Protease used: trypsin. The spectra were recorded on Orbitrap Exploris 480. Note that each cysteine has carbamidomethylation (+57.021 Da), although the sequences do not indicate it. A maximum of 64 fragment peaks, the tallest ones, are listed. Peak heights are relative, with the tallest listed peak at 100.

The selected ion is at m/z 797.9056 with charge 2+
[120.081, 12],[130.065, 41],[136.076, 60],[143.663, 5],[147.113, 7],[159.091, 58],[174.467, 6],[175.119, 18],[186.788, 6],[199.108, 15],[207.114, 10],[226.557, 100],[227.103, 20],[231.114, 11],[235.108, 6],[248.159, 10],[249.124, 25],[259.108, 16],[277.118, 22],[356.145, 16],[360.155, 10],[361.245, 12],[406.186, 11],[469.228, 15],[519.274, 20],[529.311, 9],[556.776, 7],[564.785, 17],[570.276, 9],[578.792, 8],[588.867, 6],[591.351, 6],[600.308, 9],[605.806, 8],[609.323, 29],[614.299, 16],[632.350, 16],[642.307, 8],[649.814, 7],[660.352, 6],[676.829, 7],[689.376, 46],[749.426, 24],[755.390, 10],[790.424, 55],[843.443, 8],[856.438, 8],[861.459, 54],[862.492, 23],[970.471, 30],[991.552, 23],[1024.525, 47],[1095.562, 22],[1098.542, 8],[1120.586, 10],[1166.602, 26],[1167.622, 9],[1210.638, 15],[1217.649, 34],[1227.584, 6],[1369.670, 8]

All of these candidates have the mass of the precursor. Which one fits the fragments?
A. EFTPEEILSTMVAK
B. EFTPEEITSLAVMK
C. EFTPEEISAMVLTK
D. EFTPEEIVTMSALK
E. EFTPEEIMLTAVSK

Choice C (EFTPEEISAMVLTK). Ion types: b and y; matched: 8 for A, 8 for B, 11 for C, 8 for D and 8 for E.

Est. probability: 0.99
Interpreted peaks: 120.08 (F immonium), 147.11 (y1), 248.16 (y2), 249.12 (a2), 259.11 (b2-H2O), 277.12 (b2), 356.15 (PEE internal), 360.16 (b3-H2O), 361.25 (y3), 469.23 (PEEI internal), 591.35 (y5), 609.32 (y11++), 749.43 (y7), 862.49 (y8), 991.55 (y9), 1120.59 (y10), 1217.65 (y11)
Apparently also in the isolation window: YGINHGLTNWAAAYATGLLCAR [z=3] - 175.12 (y1), 406.19 (y3), 519.27 (y4), 632.35 (y5), 689.38 (y6), 790.42 (y7), 861.46 (y8), 970.47 (b9), 1024.53 (y9), 1095.56 (y10), 1166.60 (y11), 1227.58 (b11), 1369.67 (b13)